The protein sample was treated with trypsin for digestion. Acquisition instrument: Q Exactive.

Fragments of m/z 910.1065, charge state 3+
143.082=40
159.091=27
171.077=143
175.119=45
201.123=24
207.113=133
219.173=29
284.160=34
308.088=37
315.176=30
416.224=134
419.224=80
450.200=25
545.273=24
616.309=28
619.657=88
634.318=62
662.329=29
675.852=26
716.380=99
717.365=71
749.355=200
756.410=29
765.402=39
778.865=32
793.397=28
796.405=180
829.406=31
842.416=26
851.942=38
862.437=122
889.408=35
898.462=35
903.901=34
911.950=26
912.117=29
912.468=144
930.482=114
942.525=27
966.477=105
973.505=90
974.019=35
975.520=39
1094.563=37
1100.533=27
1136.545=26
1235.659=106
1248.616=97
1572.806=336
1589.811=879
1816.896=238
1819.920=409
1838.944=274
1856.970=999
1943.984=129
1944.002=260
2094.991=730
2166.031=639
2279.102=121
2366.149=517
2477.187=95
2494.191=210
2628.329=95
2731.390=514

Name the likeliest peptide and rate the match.
SFQSLAC[Trioxidation]SPGLPAADRLSYSGRPGSR [probable]

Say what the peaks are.
int. AA (143.082), y1 (175.119), int. SL (201.123), a2 (207.113), y6^2 (315.176), y4 (416.224), b4 (450.200), b5-H2O (545.273), b6-H2O (616.309), b6 (634.318), y12^2 (675.852), y7 (716.380), y16^2 (851.942), y9 (966.477), y11 (1235.659), y15 (1589.811), y18-H2O (1838.944), y18 (1856.970), y19 (1944.002), y20 (2094.991), y21 (2166.031), y22 (2279.102), y23 (2366.149), y24-NH3 (2477.187), y24 (2494.191)

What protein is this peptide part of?
PDZ and LIM domain protein 2 (PDLIM2, Q96JY6), residues 154 to 179.

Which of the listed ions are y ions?
y1, y4, y6, y7, y9, y11, y12, y15, y16, y18, y19, y20, y21, y22, y23 and y24.

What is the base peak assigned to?
Assignment for m/z 1856.970: y18, i.e. the last 18 residues (PGLPAADRLSYSGRPGSR), charge 1+.

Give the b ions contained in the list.
b4 and b6.